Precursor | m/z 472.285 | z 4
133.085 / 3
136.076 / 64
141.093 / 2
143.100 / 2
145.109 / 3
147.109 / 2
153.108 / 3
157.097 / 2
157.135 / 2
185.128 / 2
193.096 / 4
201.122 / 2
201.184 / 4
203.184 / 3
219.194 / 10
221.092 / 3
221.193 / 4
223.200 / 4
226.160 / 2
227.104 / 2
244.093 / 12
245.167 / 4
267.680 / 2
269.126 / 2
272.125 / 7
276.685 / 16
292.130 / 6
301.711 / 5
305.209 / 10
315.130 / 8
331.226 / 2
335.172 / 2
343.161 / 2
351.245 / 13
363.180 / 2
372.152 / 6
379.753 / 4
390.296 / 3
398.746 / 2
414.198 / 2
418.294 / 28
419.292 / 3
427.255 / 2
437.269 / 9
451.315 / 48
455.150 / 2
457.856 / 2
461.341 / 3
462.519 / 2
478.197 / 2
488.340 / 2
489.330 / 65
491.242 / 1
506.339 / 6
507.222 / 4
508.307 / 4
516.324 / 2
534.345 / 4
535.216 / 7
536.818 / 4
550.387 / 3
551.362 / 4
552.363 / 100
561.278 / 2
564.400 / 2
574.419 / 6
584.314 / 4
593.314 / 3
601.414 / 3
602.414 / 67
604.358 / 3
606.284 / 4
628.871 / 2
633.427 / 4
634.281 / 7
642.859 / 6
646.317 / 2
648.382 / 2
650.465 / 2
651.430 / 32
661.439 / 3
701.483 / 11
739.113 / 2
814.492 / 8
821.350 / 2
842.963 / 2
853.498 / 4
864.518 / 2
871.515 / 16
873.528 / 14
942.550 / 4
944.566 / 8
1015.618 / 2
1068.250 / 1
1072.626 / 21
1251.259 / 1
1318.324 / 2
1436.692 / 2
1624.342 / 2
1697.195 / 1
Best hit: (itraq8)-IALVGDAAGYVTK(itraq8) [0.99]
Mods: an iTRAQ 8-plex tag on the N-terminus and an iTRAQ 8-plex tag on K13
Elemental formula: C72[13C]14H144N20[15N]2O24
Theoretical neutral mass: 1885.1134 Da
Intensity explained: 74%
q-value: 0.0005
Source protein: Geranylgeranyl diphosphate reductase, chloroplastic (PTTT1_LOCUS1495, A0A8J9T4A5)
Residues: 214-226
Species: Phaeodactylum tricornutum
Neutral mass: 1885.111 Da
Marked peaks: immonium Y 136.08 | int. VG 157.10 | int. AL 185.13 | int. GY-CO 193.10 | int. VT 201.12 | int. GY 221.09 | y1^2+ 226.16 | int. GDA 244.09 | y2-H2O^2+ 267.68 | y2^2+ 276.69 | int. AGY 292.13 | intact tag 305.21 | int. GDAA 315.13 | int. VGDA 343.16 | a1 390.30 | y4-H2O^2+ 398.75 | b1 418.29 | y5-H2O^2+ 427.26 | y1 451.32 | a2 461.34 | b2 489.33 | y2 552.36 | a3 574.42 | y9-H2O^2+ 584.31 | b3 602.41 | y10^2+ 642.86 | y3 651.43 | b4 701.48 | y4 814.49 | y5-H2O 853.50 | y5 871.52 | b6 873.53 | y6 942.55 | b7 944.57 | b9 1072.63

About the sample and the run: Sample: Phaeodactylum tricornutum. Conditions of this sample: material: cells. Protease for the digest: trypsin. MS/MS acquired on LTQ Orbitrap Velos.